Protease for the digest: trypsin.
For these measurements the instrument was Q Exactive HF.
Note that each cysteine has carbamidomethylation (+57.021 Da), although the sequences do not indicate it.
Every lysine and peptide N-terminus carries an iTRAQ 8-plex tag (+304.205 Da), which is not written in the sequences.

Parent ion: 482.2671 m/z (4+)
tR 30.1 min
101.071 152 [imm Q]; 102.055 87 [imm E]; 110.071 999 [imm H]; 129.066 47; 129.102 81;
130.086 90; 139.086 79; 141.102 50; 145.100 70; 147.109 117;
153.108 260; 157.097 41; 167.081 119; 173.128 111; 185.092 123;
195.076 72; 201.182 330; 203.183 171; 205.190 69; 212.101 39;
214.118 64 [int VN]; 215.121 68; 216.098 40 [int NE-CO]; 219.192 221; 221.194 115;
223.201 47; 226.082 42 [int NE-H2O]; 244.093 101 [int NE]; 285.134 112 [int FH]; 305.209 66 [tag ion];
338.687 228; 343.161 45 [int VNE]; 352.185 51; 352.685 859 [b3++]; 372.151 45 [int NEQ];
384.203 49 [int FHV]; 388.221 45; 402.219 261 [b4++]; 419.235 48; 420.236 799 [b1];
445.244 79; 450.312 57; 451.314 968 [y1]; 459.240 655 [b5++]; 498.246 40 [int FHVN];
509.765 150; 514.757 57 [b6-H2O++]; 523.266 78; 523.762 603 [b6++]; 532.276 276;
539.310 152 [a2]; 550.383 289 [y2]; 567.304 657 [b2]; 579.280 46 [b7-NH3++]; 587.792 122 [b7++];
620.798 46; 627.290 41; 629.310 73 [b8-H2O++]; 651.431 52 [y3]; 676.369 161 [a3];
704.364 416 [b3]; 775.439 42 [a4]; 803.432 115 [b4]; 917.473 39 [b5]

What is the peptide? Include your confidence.
DFHVNEQTTVK - 0.99

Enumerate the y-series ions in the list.
y1, y2 and y3.